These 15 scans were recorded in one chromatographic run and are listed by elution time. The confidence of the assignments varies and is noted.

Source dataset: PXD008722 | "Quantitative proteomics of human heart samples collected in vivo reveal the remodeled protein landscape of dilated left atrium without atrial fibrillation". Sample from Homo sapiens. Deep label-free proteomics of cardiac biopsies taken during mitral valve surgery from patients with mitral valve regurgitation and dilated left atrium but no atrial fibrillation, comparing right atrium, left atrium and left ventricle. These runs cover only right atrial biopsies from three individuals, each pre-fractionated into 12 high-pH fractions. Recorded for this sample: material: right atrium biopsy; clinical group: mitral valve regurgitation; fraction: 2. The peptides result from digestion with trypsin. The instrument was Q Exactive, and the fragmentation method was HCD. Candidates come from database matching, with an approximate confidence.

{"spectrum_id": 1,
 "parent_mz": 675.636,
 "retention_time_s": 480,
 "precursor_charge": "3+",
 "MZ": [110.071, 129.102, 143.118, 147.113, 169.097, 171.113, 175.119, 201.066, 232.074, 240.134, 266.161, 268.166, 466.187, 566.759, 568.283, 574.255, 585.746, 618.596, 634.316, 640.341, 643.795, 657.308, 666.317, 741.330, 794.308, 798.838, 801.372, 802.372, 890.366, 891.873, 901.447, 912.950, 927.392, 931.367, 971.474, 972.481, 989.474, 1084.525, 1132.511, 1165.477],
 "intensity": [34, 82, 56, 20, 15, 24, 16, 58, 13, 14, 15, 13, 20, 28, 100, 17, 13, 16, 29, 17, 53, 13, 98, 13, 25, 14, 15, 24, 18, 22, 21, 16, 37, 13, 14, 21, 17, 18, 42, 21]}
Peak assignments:
- H immonium, 110.071
- a2, 143.118
- b2, 171.113
- y1, 175.119
- y7^2, 466.187
- y16^3, 618.596
- y12^2, 741.330
- y6, 794.308
- y13^2, 798.838
- y15^2, 891.873
- y16^2, 927.392
- y7, 931.367
- y9, 1165.477
Sequence: GIAGEDTKSPHHSENEC[Carbamidomethyl]R isolated at M+1, 90%
Precursor neutral mass: 2023.886 Da (M+1 peak)

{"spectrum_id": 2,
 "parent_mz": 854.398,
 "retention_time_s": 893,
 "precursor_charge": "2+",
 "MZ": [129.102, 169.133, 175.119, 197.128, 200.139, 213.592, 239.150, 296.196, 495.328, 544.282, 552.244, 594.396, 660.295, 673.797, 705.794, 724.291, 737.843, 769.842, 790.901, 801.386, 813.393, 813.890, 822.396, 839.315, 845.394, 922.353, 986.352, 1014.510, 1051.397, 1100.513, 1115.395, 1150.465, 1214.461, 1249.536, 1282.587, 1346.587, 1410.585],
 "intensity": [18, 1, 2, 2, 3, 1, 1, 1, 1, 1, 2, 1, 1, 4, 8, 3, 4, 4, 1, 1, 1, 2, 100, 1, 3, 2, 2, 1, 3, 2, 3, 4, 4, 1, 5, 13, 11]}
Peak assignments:
- y1, 175.119
- b2-NH3, 239.150
- y5-CH4SO, 544.282
- y8-CH4SO, 801.386
- prec-CH4SO^2, 822.396
- prec-H2O^2, 845.394
- b12, 1100.513
- y13-NH3, 1249.536
Sequence: VREGGAAMAAGESM[Oxidation]AQR, 55% / VREGGAAM[Oxidation]AAGESMAQR, 5% / something unlisted, 40%
The site of the modification is ambiguous.
Precursor neutral mass: 1706.781 Da

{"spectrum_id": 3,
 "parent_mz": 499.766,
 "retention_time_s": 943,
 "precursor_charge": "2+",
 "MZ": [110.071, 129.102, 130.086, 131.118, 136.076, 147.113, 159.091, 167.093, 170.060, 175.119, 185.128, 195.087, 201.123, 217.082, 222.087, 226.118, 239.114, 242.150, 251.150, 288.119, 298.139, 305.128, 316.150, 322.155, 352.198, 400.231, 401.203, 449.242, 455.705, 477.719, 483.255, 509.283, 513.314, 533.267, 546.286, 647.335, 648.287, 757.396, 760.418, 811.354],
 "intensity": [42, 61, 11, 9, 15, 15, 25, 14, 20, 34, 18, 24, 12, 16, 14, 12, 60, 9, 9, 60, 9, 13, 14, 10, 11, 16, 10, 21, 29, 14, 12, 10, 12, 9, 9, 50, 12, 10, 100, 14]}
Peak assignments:
- H immonium, 110.071
- y1, 175.119
- b2, 239.114
- b3, 352.198
- y7^2, 449.242
- y4, 546.286
- y5, 647.335
- y6, 760.418
Sequence: THLTELQ[Deamidated]R, 95%
Precursor neutral mass: 997.517 Da

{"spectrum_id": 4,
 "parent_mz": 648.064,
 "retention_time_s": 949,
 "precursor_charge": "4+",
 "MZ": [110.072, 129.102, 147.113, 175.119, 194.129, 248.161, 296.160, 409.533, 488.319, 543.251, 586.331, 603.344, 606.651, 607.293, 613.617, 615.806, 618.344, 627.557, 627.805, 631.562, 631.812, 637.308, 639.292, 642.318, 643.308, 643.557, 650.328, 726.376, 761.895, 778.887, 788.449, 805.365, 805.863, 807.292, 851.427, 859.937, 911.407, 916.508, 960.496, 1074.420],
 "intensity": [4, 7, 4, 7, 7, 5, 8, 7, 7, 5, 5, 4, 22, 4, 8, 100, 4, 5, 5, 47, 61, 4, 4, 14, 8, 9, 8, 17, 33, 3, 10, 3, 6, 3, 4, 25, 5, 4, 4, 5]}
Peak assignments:
- y1, 175.119
- b10^3, 409.533
- b14^3, 543.251
- y5-CH4SO, 586.331
- b16^3, 613.617
- prec-CH4SO^4, 631.562
- prec-CH4SO^4 M+1, 631.812
- prec-NH3^4, 643.308
- prec-NH3^4 M+1, 643.557
- y5, 650.328
- b14-H2O^2, 805.365
- b14-NH3^2, 805.863
- b16-NH3^2, 911.407
- y8, 960.496
Sequence: ARPESERERDGEQSPNVSLM[Oxidation]QR isolated at M+2, 75% / something unlisted, 25%
Precursor neutral mass: 2588.227 Da (M+2 peak)

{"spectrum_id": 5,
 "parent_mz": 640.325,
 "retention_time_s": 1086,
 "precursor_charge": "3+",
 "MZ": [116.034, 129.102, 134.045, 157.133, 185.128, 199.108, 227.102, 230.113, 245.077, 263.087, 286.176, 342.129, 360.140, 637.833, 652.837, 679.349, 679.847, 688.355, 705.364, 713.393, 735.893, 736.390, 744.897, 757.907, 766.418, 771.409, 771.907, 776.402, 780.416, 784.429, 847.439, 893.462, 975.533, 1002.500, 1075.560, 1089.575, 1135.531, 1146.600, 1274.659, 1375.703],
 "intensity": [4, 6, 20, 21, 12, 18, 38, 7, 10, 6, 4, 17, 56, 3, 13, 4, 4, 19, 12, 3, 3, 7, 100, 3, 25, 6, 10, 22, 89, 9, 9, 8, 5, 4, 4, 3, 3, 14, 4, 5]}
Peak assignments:
- y1-H2O, 116.034
- y1, 134.045
- a2, 157.133
- b2, 185.128
- int PE-CO, 199.108
- int PE, 227.102
- int TQ, 230.113
- y2-H2O, 245.077
- y2, 263.087
- b3, 286.176
- y3-H2O, 342.129
- y3, 360.140
- b7, 713.393
- b15-H2O^2, 735.893
- b15-NH3^2, 736.390
- b15^2, 744.897
- b8-H2O, 766.418
- b16-H2O^2, 771.409
- b16-NH3^2, 771.907
- b16^2, 780.416
- b8, 784.429
- b18^2, 893.462
- y11, 1135.531
Sequence: AITQGNKAPARPAPDAPED, 90%
Precursor neutral mass: 1917.953 Da
Termini: one end was not made by the enzyme

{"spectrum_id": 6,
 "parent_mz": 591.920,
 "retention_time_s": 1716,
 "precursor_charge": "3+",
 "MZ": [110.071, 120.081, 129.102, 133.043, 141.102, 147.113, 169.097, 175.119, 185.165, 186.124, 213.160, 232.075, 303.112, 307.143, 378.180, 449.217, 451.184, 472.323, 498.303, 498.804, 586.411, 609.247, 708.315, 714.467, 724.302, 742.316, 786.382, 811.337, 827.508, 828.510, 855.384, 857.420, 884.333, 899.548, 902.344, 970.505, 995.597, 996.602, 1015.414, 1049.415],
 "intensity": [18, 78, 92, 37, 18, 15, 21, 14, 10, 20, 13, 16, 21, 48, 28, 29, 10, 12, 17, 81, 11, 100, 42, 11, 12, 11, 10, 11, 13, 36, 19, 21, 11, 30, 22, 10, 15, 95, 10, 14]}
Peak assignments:
- H immonium, 110.071
- F immonium, 120.081
- y1-H2O, 129.102
- C(cam) immonium, 133.043
- y1, 147.113
- int C[Carbamidomethyl]A, 232.075
- int C[Carbamidomethyl]AA, 303.112
- y2, 307.143
- y3, 378.180
- y4, 449.217
- b7-H2O^2, 451.184
- y5, 609.247
- y6, 708.315
- b6-NH3, 742.316
- y7, 855.384
- b7-NH3, 902.344
- y8, 1015.414
- b8-NH3, 1049.415
Sequence: QTW[Trp->Kynurenin]HTTC[Carbamidomethyl]FVC[Carbamidomethyl]AAC[Carbamidomethyl]K, 80% / something unlisted, 20%
Precursor neutral mass: 1772.738 Da

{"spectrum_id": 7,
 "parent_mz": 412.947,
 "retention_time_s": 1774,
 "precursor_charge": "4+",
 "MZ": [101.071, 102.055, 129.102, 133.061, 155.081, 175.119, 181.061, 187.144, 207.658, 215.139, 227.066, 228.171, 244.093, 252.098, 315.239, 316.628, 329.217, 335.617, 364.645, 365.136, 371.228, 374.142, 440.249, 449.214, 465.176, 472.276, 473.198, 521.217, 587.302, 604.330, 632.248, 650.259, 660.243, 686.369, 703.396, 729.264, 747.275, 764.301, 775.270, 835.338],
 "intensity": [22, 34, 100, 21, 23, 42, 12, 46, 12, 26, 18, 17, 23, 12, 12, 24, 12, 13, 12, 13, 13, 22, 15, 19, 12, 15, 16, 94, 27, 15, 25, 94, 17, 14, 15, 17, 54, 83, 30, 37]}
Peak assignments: nothing assigned
Sequence: no reliable match
Precursor neutral mass: 1647.759 Da

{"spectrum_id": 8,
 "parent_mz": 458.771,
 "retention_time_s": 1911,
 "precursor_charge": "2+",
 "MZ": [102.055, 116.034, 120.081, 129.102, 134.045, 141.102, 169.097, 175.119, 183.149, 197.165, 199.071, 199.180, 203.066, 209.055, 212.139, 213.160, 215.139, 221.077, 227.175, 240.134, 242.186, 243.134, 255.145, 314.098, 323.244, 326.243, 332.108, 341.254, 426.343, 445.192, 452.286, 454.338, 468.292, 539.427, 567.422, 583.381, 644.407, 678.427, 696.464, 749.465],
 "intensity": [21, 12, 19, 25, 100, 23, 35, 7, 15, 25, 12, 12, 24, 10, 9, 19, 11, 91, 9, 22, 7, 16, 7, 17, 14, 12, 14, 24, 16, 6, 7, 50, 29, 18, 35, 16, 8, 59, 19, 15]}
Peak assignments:
- E immonium, 102.055
- y1-H2O, 116.034
- y1, 134.045
- int II-CO, 199.180
- y2-H2O, 203.066
- int LV, 213.160
- int IE-CO, 215.139
- y2, 221.077
- int II, 227.175
- b2, 242.186
- int IE, 243.134
- b3-H2O, 323.244
- int LVI, 326.243
- y3-H2O, 332.108
- b3, 341.254
- a4, 426.343
- y4-H2O, 445.192
- b4, 454.338
- a5, 539.427
- b5, 567.422
- b6, 696.464
Sequence: KLVIIESD, 99%
Precursor neutral mass: 915.527 Da
Termini: one end was not made by the enzyme

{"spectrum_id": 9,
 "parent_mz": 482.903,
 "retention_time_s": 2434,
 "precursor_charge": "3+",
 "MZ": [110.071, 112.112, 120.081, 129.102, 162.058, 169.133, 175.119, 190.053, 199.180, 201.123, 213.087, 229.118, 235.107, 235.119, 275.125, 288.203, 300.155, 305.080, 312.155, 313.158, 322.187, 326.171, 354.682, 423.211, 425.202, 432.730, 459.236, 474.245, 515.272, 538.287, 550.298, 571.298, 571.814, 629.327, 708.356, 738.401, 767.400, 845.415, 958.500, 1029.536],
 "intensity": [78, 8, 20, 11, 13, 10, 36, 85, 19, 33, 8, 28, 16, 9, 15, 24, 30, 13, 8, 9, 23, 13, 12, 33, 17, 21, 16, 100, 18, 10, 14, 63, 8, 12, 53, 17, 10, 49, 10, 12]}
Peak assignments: nothing assigned
Sequence: no peptide assigned
Precursor neutral mass: 1445.687 Da

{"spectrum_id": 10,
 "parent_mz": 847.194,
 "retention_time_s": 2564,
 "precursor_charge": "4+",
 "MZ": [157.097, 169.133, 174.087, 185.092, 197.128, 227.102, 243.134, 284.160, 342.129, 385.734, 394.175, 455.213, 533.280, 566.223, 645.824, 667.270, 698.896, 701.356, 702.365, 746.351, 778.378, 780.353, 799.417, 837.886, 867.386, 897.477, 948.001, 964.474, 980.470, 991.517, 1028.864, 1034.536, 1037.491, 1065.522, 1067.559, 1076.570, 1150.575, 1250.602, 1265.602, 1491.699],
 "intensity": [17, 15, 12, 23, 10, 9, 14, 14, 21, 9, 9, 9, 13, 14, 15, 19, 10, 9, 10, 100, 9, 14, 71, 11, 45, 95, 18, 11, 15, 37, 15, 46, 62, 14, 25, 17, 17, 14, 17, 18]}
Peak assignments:
- a2, 157.097
- int PV-CO, 169.133
- b2, 185.092
- int PV, 197.128
- b3, 284.160
- y6^2, 385.734
- y14^3, 533.280
- b13^2, 645.824
- y12^2, 701.356
- b14^2, 702.365
- y14^2, 799.417
- y16^2, 897.477
- y17^2, 948.001
- y18^2, 991.517
- y29^3, 1034.536
- y30^3, 1067.559
- y20^2, 1076.570
Sequence: SPVQEDRPGPGLGLSTPVPVTEQGTDQIRTPR isolated at M+1, 90%
Precursor neutral mass: 3384.747 Da (M+1 peak)

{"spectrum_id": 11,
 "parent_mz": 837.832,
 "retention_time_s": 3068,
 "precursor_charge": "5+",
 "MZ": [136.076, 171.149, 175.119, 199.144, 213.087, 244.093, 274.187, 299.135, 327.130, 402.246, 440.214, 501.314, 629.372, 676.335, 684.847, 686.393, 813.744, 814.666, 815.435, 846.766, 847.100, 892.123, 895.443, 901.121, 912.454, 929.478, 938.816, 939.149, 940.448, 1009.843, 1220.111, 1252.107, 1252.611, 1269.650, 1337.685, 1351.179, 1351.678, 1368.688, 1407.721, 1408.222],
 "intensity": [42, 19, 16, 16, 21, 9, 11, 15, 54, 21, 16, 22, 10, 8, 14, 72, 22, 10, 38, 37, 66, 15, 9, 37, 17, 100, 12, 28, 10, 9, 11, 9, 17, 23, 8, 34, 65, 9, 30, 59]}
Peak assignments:
- Y immonium, 136.076
- a2, 171.149
- y1, 175.119
- b2, 199.144
- int PD, 213.087
- int EN, 244.093
- y2, 274.187
- int PDN, 327.130
- y3, 402.246
- int LPDN, 440.214
- y4, 501.314
- y5, 629.372
- y12-NH3^2, 676.335
- y12^2, 684.847
- y6, 686.393
- b22^3, 813.744
- y7, 815.435
- b23^3, 846.766
- b23^3 M+1, 847.100
- b24^3, 901.121
- y8-NH3, 912.454
- y8, 929.478
- b25^3, 938.816
- b25^3 M+1, 939.149
- b22^2, 1220.111
- b23^2, 1269.650
- b24^2, 1351.179
- b24^2 M+1, 1351.678
- y12, 1368.688
- b25^2, 1407.721
- b25^2 M+1, 1408.222
Sequence: VVLNSRPGKNGNPVAENFRMEEVYLPDNINEGQVQVR isolated at M+3, 90%
Precursor neutral mass: 4184.124 Da (M+3 peak)

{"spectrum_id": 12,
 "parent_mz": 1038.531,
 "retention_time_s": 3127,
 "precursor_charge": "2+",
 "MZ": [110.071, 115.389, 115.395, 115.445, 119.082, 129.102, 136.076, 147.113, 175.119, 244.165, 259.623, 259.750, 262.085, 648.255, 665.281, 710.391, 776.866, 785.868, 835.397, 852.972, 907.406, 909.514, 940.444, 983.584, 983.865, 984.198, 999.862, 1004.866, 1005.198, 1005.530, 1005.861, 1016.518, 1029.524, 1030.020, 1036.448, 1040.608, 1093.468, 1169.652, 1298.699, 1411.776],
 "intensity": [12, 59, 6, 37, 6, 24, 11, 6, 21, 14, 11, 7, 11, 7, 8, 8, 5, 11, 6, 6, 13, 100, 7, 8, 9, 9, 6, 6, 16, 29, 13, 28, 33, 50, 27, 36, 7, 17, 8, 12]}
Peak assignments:
- H immonium, 110.071
- y1, 175.119
- b5-NH3, 648.255
- b5, 665.281
- b14-H2O^2, 785.868
- b15-H2O^2, 835.397
- y15^2, 852.972
- b7, 907.406
- y16^2, 909.514
- y9, 983.584
- prec-H2O^2, 1029.524
- prec-NH3^2, 1030.020
- b8, 1036.448
- y10, 1040.608
- b9, 1093.468
- y11, 1169.652
- y12, 1298.699
- y13, 1411.776
Sequence: C[Pyro-carbamidomethyl]DLHRLEEGPPVTTVLTR, 40% / something unlisted, 60%
Precursor neutral mass: 2075.047 Da

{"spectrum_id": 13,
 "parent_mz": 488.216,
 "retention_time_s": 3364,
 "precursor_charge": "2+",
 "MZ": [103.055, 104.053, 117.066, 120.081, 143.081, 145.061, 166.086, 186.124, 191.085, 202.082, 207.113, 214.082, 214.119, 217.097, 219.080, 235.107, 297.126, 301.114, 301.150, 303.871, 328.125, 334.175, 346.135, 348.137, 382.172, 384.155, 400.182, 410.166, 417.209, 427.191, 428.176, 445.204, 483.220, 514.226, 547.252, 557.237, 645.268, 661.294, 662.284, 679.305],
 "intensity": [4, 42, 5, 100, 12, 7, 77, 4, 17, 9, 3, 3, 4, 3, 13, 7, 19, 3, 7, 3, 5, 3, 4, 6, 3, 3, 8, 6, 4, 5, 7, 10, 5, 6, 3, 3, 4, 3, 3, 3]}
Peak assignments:
- M immonium, 104.053
- a2, 117.066
- F immonium, 120.081
- b2, 145.061
- y1, 166.086
- int NV-CO, 186.124
- int SM-CO, 191.085
- int SN, 202.082
- int FS-CO, 207.113
- b3-H2O, 214.082
- int NV, 214.119
- int FS-H2O, 217.097
- int SM, 219.080
- int FS, 235.107
- y2, 297.126
- int SNV, 301.150
- b4-H2O, 328.125
- int VFS, 334.175
- b4, 346.135
- y3, 384.155
- a5, 417.209
- b5-H2O, 427.191
- b5-NH3, 428.176
- b5, 445.204
- b7-H2O, 661.294
- b7, 679.305
Sequence: GSSNVFSMF, 99%
Precursor neutral mass: 974.417 Da
Termini: one end was not made by the enzyme

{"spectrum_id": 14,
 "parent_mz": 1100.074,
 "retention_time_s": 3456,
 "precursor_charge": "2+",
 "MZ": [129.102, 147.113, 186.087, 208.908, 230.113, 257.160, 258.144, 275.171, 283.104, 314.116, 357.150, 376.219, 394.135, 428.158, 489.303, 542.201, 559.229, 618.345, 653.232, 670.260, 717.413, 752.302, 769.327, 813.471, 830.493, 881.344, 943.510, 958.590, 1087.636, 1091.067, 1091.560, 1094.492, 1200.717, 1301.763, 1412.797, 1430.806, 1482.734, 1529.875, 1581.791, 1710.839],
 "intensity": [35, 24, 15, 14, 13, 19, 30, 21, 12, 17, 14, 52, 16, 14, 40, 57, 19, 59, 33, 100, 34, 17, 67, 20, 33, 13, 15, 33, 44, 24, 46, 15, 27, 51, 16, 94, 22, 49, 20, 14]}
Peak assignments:
- y1-H2O, 129.102
- y1, 147.113
- int AN, 186.087
- int TQ, 230.113
- y2-H2O, 257.160
- y2-NH3, 258.144
- y2, 275.171
- b3, 314.116
- int NNQ, 357.150
- y3, 376.219
- b4, 428.158
- y4, 489.303
- b5, 542.201
- y5, 618.345
- b6-NH3, 653.232
- b6, 670.260
- y6, 717.413
- b7-NH3, 752.302
- b7, 769.327
- y7-NH3, 813.471
- y7, 830.493
- b8-NH3, 881.344
- y16^2, 943.510
- y8, 958.590
- y9, 1087.636
- prec-H2O^2, 1091.067
- prec-NH3^2, 1091.560
- b10-H2O, 1094.492
- y10, 1200.717
- y11, 1301.763
- y12-H2O, 1412.797
- y12, 1430.806
- b13, 1482.734
- y13, 1529.875
- b14, 1581.791
- b15, 1710.839
Sequence: C[Pyro-carbamidomethyl]VANNQVETLEKLVELTQK, 70% / something unlisted, 30%
Precursor neutral mass: 2198.133 Da

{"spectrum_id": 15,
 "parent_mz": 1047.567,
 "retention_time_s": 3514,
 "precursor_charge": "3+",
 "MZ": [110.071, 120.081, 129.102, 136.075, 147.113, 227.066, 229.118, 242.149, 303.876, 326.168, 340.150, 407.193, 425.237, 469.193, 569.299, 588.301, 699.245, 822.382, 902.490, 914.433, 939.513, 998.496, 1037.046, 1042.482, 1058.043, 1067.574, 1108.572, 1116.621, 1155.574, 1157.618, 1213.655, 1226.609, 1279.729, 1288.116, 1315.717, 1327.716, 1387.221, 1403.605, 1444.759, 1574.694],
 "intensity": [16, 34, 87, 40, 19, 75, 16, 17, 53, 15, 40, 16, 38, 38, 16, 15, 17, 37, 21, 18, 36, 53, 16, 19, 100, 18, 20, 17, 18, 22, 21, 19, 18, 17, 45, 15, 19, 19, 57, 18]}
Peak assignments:
- y1-H2O, 129.102
- y1, 147.113
- b11-NH3^2, 569.299
- y7, 902.490
- b9, 939.513
- y18^2, 1037.046
- b10, 1067.574
- y9, 1116.621
- y20^2, 1157.618
- y11, 1315.717
- y12, 1444.759
Sequence: APAKTEDLIQSVLTEVEAQTIEELKQQK isolated at M+1, 90%
Precursor neutral mass: 3139.679 Da (M+1 peak)